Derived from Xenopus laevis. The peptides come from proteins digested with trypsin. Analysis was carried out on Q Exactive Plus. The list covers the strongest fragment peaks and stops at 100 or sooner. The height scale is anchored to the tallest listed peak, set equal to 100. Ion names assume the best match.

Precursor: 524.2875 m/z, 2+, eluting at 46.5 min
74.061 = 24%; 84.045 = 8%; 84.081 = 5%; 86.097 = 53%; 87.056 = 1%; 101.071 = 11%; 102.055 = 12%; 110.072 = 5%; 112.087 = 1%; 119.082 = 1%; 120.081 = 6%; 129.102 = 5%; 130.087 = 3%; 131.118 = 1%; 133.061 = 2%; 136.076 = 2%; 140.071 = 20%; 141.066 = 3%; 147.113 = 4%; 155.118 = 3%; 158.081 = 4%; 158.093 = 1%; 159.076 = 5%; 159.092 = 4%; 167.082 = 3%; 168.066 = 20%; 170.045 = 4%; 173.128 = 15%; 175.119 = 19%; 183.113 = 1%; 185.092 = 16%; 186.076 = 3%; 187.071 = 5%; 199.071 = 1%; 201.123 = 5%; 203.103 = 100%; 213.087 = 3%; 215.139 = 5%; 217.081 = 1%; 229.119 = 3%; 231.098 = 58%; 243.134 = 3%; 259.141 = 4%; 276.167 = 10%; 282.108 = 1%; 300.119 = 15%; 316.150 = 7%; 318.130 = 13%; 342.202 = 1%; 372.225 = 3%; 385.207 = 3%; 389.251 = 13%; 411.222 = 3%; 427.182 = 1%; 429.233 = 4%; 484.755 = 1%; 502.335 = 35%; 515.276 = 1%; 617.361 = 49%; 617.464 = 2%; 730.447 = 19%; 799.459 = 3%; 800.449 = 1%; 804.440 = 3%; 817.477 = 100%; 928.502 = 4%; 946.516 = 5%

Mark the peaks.
175.119,y1
276.167,y2
389.251,y3
502.335,y4
617.361,y5
730.447,y6
817.477,y7
946.516,y8
231.098,b2
318.130,b3
158.093,y1-NH3
259.141,y2-NH3
372.225,y3-NH3
800.449,y7-NH3
928.502,y8-H2O
213.087,b2-H2O
300.119,b3-H2O
74.061,a1
203.103,a2
173.128,int. SI-CO
183.113,int. SI-H2O
199.071,int. ES-H2O
201.123,int. SI
215.139,int. LT
217.081,int. ES
229.119,int. ID
316.150,int. SID
342.202,int. IDL
429.233,int. SIDL
84.045,imm E-H2O
86.097,imm L/I
102.055,imm E
112.087,imm R-NH3

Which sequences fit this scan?
TESIDLLTR
Conf.: 0.99
Not ruled out: none in contention